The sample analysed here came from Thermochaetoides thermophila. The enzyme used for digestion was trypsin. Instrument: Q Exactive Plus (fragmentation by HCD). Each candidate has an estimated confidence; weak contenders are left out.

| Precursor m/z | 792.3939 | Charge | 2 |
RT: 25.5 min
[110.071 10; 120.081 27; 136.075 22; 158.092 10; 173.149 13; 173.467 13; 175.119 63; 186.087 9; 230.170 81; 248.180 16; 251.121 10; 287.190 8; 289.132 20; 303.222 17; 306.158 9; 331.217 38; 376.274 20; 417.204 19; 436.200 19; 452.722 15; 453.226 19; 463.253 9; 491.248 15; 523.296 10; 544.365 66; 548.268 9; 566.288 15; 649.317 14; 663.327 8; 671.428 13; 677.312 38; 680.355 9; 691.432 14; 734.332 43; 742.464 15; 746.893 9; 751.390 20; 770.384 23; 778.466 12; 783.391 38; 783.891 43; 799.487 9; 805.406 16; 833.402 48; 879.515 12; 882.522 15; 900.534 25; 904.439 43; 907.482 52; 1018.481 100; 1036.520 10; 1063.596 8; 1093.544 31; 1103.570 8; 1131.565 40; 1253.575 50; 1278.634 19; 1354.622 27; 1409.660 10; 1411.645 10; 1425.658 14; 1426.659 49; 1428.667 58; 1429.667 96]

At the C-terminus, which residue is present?
Arginine, R.

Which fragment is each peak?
[(175.119, "y1+ +R"), (306.158, "y2+ +M"), (453.226, "y3+ +F"), (680.355, "y5+ +NI"), (751.390, "y6+ +A"), (907.482, "y8+ +GV"), (1036.520, "y9+ +E"), (1093.544, "y10+ +G"), (1253.575, "y11+ +C(+57.02)"), (331.217, "b1+ +(+229.16)-T"), (491.248, "b2+ +C(+57.02)"), (548.268, "b3+ +G"), (677.312, "b4+ +E"), (734.332, "b5+ +G"), (833.402, "b6+ +V"), (904.439, "b7+ +A"), (1018.481, "b8+ +N"), (1131.565, "b9+ +I"), (1278.634, "b10+ +F"), (158.092, "y1-NH3+"), (289.132, "y2-NH3+"), (436.200, "y3-NH3+"), (663.327, "y5-NH3+"), (303.222, "a1+"), (463.253, "a2+"), (649.317, "a4+"), (805.406, "a6+"), (1103.570, "a9+"), (783.391, "p-H2O++"), (186.087, "AN internal"), (120.081, "imm(F)"), (230.170, "tag ion"), (783.891, "p-H2O++ iso1")]

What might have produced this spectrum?
(+229.16)-TC(+57.02)GEGVANIFMR
Match confidence: confident, 99%
Also possible: nothing close

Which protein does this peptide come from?
UDP-galactopyranose mutase-like protein (CTHT_0002740, G0RZF1, Chaetomium thermophilum), residues 147 to 158.

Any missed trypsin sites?
The peptide contains none.